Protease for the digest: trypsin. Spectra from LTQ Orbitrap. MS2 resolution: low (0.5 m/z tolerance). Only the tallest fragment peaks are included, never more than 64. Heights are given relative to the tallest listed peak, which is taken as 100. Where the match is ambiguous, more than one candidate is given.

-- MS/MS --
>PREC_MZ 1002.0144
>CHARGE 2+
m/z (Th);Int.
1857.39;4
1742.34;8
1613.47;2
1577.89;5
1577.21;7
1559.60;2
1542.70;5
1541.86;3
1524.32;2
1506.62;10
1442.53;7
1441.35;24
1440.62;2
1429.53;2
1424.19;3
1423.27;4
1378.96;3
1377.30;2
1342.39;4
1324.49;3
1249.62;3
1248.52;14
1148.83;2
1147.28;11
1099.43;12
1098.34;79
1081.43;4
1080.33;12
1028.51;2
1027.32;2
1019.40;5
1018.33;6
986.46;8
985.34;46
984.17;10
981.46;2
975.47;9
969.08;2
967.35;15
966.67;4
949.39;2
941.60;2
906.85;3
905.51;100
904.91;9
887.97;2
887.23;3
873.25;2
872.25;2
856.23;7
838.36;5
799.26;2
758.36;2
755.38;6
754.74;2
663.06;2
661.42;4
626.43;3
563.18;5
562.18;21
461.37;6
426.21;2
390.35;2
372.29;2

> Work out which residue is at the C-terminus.
It is lysine (K).

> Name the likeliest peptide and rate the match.
IAAAVAEETELPFVTAENK [99%]

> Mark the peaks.
- 461.37: y4
- 562.18: y5 +T
- 661.42: y6 +V
- 905.51: y8 +PF
- 1018.33: y9 +L
- 1147.28: y10 +E
- 1248.52: y11 +T
- 1506.62: y13 +EE
- 426.21: b5
- 626.43: b7 +AE
- 755.38: b8 +E
- 856.23: b9 +T
- 985.34: b10 +E
- 1098.34: b11 +L
- 1342.39: b13 +PF
- 1441.35: b14 +V
- 1542.70: b15 +T
- 887.23: y8-H2O
- 838.36: b9-H2O
- 967.35: b10-H2O
- 1080.33: b11-H2O
- 1324.49: b13-H2O
- 563.18: y5 isotope
- 986.46: b10 isotope
- 1019.40: y9 isotope
- 1081.43: b11-H2O isotope
- 1099.43: b11 isotope
- 1249.62: y11 isotope
- 1442.53: b14 isotope

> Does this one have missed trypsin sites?
Count: 0.

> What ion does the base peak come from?
m/z 905.51 is assigned as y8, that is, the last 8 residues (PFVTAENK), charge 1+.